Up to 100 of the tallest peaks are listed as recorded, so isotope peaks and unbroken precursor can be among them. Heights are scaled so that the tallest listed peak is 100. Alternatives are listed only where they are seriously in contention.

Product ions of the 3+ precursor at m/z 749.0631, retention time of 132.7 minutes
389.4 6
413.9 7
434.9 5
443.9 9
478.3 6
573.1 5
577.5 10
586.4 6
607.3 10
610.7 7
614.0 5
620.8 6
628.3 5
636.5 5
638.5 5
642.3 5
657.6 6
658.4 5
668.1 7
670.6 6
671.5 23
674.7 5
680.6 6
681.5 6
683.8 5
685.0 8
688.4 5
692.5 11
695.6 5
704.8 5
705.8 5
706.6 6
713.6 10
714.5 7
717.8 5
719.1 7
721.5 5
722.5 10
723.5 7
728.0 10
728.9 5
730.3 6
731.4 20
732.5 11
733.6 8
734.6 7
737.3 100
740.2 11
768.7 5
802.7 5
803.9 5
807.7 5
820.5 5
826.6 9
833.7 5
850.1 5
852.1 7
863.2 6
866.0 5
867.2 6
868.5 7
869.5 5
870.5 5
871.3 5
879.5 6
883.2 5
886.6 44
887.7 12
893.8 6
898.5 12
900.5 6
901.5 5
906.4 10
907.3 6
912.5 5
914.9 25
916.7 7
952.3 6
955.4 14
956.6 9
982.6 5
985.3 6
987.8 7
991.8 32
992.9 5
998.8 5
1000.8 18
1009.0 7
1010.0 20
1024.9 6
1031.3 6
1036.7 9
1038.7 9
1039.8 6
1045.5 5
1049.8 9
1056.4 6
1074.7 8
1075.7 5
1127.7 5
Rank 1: (cam)-VAWEVALESESTPTSLVLTR
Posterior probability: 70%
Lower-ranked matches: VAWE(cam)VALESESTPTSLVLTR (5%)
The doubt is over which residue is modified.
Measured neutral mass: 2244.167 Da
Peak assignments (top candidate):
- y3, 389.4
- y8²⁺, 443.9
- b10-H2O²⁺, 577.5
- y6-NH3 or b12-H2O²⁺, 671.5
- b6, 713.6
- b7, 826.6
- y8, 886.6
- y8 iso1, 887.7
- b8, 955.4
- y9, 987.8
- y18-H2O²⁺, 1000.8
- y10, 1074.7
- y10 iso1, 1075.7

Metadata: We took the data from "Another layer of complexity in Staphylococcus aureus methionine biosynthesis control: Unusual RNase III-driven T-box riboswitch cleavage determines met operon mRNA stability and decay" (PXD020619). Taxon: Staphylococcus aureus subsp. aureus str. Newman. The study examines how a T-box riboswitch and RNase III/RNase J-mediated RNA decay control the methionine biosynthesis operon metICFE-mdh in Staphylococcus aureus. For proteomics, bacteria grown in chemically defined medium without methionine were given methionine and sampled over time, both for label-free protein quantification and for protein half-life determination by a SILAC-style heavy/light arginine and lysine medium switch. The sample: strain: Newman; material: cells; medium: chemically defined medium without methionine; treatment: methionine addition after methionine deprivation; dose: 10 mM methionine; time: 60 min after methionine addition; method: Orbitrap Elite, label-free. Digestion protease: trypsin. Peptides were fragmented with CID. The fragment scans are low resolution (about ±0.5 m/z).